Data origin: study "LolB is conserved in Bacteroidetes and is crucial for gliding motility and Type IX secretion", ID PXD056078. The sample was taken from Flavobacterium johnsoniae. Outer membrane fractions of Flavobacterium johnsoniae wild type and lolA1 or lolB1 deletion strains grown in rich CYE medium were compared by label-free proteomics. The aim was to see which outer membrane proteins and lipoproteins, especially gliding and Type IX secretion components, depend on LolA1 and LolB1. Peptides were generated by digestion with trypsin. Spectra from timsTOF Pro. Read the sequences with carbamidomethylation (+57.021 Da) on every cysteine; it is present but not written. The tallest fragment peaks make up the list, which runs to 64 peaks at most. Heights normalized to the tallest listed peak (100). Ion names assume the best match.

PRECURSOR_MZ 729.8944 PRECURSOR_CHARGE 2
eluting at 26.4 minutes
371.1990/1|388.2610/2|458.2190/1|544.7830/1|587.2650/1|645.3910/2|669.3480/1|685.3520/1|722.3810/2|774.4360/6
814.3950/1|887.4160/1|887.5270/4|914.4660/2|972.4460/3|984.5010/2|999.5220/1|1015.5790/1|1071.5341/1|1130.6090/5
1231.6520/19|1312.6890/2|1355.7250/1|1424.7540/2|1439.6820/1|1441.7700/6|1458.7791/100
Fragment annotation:
m/z 388.2610: y3 +QIK
m/z 645.3910: y5 +KE
m/z 774.4360: y6 +E
m/z 887.5270: y7 +I
m/z 1015.5790: y8 +Q
m/z 1130.6090: y9 +D
m/z 1231.6520: y10 +T
m/z 685.3520: b6
m/z 814.3950: b7 +E
m/z 1071.5341: b9 +KE
m/z 1312.6890: b11 +QI
m/z 1458.7791: parent
Match: NITDQIEKEQIK
ID confidence: 0.99
Runners-up: none found
Mods: none; Elemental formula: C62H107N17O23; Monoisotopic mass: 1457.7726 Da; Intensity explained: 85%; Backbone bonds with an ion: 8 of 11; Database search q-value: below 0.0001; Neutral mass: 1457.774 Da